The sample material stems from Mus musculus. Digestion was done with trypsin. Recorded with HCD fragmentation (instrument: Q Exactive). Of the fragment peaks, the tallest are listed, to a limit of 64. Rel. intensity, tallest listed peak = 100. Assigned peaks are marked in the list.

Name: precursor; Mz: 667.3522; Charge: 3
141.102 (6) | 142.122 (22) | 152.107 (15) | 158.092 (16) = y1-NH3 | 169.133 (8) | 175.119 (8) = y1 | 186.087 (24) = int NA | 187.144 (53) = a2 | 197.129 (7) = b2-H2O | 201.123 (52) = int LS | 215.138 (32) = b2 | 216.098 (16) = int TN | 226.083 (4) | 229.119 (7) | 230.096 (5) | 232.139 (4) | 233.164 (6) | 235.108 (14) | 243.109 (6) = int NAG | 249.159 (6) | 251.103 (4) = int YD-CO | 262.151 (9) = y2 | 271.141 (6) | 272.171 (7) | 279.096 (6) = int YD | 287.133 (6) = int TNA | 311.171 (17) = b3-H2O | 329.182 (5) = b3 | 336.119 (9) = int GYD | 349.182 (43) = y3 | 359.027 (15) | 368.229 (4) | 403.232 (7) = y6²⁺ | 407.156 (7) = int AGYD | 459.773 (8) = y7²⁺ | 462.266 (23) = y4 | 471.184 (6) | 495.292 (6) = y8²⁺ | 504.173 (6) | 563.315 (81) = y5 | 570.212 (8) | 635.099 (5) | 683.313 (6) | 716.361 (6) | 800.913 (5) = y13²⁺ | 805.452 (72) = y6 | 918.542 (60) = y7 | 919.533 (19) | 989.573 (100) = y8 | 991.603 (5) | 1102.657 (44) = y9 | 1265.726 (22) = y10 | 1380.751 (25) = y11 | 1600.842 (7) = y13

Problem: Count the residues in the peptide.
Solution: Length: 17 residues.

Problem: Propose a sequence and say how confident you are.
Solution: LTNAGYDYLALK(+114.04)TLSSR (99%)

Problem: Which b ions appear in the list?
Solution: b2 and b3.

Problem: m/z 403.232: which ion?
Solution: m/z 403.232, ion y6²⁺, the last 6 residues (KTLSSR), charge 2+.